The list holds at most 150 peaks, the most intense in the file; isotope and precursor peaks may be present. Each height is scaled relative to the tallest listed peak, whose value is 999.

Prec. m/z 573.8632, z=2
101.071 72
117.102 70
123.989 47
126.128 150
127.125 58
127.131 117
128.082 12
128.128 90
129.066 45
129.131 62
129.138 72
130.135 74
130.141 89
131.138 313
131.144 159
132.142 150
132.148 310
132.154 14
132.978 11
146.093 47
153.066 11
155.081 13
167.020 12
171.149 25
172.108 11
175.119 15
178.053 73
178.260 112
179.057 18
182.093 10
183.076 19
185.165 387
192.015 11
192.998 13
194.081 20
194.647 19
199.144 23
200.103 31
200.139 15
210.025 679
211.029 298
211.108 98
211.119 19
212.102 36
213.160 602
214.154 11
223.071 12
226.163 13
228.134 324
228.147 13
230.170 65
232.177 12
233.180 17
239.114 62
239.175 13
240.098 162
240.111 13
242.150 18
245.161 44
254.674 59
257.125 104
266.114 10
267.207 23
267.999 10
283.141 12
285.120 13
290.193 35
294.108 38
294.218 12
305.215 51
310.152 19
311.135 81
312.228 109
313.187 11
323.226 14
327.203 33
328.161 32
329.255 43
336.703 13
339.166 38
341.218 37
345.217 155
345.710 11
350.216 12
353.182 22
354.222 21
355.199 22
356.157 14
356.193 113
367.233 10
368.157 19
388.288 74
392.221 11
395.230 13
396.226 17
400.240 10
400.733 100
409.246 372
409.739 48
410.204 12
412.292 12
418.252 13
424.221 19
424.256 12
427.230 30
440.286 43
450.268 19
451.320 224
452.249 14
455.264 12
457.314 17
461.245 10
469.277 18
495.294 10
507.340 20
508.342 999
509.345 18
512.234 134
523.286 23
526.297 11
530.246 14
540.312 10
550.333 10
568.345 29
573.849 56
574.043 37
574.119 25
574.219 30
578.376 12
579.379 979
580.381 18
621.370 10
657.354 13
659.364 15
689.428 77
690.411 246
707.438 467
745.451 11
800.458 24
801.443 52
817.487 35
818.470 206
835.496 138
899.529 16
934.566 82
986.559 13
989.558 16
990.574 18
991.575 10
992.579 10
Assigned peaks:
451.32: y1
508.34: y2
579.38: y3
707.44: y4
354.22: y4 2+
835.50: y5
418.25: y5 2+
934.57: y6
213.16: b2
312.23: b3
440.29: b4
568.35: b5
689.43: y4-H2O
690.41: y4-NH3
345.71: y4-NH3 2+
818.47: y5-NH3
409.74: y5-NH3 2+
294.22: b3-H2O
550.33: b5-H2O
621.37: b6-H2O
185.17: a2
412.29: a4
129.07: int AG
171.15: int VV-CO
172.11: int QA-CO
199.14: int VV
200.10: int QA
200.14: int VQ-CO
228.13: int VQ
257.13: int QQ
327.20: int VVQ
328.16: int QQA
356.19: int VQQ
427.23: int VQQA
455.26: int VVQQ
101.07: imm(Q)
305.22: intact tag
126.13: tag reporter
127.13: tag reporter
127.13: tag reporter
128.13: tag reporter
129.13: tag reporter
129.14: tag reporter
130.14: tag reporter
130.14: tag reporter
131.14: tag reporter
131.14: tag reporter
132.14: tag reporter
132.15: tag reporter
132.15: tag reporter
509.35: y2 M+1
580.38: y3 M+1
Interpretation: LVVQQAGK[+304.2071]
P(correct): 99%
Other possibilities: nothing close
Modified residues: a TMTpro tag on K8 | Chemical formula: C45[13C]7H92N12[15N]2O14 | Bonds covered: 6 of 7 | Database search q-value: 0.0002 | Taxon: Mus musculus | Neutral mass: 1145.712 Da | Residues the ladder does not order: L1-V2

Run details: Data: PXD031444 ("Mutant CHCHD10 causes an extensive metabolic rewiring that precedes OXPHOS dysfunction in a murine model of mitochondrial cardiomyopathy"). Sample source (organism): Mus musculus. Experimental condition: material: heart. Proteolytic enzyme: trypsin. Instrument = Orbitrap Fusion Lumos; fragmentation = HCD.